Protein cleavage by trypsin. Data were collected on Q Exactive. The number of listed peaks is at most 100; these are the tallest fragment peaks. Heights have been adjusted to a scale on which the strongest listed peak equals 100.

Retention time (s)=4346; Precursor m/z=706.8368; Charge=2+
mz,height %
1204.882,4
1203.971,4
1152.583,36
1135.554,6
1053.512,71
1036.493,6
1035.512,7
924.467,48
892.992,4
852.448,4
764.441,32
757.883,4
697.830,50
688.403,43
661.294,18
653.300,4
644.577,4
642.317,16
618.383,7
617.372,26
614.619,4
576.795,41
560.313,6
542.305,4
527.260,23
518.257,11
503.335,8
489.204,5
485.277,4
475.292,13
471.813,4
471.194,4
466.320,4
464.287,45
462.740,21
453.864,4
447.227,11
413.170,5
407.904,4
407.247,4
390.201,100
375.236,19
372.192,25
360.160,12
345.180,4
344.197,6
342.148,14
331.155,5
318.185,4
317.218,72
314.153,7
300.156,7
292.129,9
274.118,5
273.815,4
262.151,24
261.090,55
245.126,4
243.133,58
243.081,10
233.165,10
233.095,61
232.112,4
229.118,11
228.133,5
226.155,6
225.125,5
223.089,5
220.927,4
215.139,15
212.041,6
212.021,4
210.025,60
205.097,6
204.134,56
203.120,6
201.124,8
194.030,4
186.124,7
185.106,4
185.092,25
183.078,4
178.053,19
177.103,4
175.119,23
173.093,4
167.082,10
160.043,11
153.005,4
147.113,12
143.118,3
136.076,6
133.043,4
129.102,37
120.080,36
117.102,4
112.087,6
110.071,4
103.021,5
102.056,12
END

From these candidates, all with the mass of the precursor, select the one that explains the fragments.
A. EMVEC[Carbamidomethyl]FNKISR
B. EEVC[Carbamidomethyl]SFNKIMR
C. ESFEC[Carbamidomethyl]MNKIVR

A = EMVEC[Carbamidomethyl]FNKISR.

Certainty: near certain
Explained peaks: [(175.119, "y1"), (262.151, "y2"), (375.236, "y3"), (503.335, "y4"), (617.372, "y5"), (764.441, "y6"), (924.467, "y7"), (462.740, "y7++"), (1053.512, "y8"), (527.260, "y8++"), (1152.583, "y9"), (576.795, "y9++"), (642.317, "y10++"), (261.090, "b2"), (360.160, "b3"), (489.204, "b4"), (245.126, "y2-NH3"), (1035.512, "y8-H2O"), (1036.493, "y8-NH3"), (518.257, "y8-H2O++"), (1135.554, "y9-NH3"), (243.081, "b2-H2O"), (342.148, "b3-H2O"), (471.194, "b4-H2O"), (102.056, "a1"), (233.095, "a2"), (697.830, "prec-H2O++"), (201.124, "int. IS"), (229.118, "int. VE"), (112.087, "imm(R-NH3)"), (120.080, "imm(F)"), (133.043, "imm(C(cam))")]